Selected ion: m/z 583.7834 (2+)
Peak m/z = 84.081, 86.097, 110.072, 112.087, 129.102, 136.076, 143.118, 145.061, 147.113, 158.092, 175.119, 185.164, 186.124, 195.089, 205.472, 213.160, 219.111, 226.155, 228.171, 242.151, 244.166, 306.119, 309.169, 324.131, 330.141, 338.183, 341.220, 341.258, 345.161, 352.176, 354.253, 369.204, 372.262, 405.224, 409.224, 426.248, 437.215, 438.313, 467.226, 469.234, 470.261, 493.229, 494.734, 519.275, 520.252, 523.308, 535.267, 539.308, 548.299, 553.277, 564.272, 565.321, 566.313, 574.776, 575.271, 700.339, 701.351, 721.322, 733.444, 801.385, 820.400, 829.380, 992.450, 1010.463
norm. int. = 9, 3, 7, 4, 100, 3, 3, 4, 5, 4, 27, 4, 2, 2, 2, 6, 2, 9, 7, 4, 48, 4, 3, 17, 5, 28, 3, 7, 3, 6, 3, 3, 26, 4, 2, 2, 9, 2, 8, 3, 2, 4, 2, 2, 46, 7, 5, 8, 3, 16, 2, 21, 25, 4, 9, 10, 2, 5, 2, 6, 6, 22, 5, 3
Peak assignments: 338.18 (y2), 175.12 (y1), 829.38 (b8), 700.34 (b7), 575.27 (p-NH3++), 467.23 (y3), 801.39 (a8), 820.40 (y6-NH3), 992.45 (b9), 721.32 (y5-NH3), 330.14 (b4), 112.09 (imm. R-NH3), 158.09 (y1-NH3), 574.78 (p-H2O++), 145.06 (b2), 136.08 (imm. Y)
Hits: {"SGGQVRDEYR": 0.99}
Modifications: none
Monoisotopic mass: 1165.5476 Da
Precursor error: +4.0 ppm
Protein: Nuclear cap-binding protein subunit 2 (NCBP2, P52298)
Location: 130-139
Organism: Homo sapiens
Order not fixed by the main ion series: S1-G2, G3-Q4, V5-D7

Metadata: Species sampled: Homo sapiens. The sample: material: anti-Flag immunoprecipitate from whole-cell lysate; extract: Flag affinity pull-down, SDS-PAGE gel bands. The proteins had been digested by trypsin. MS/MS on Q Exactive HF, fragmentation by HCD.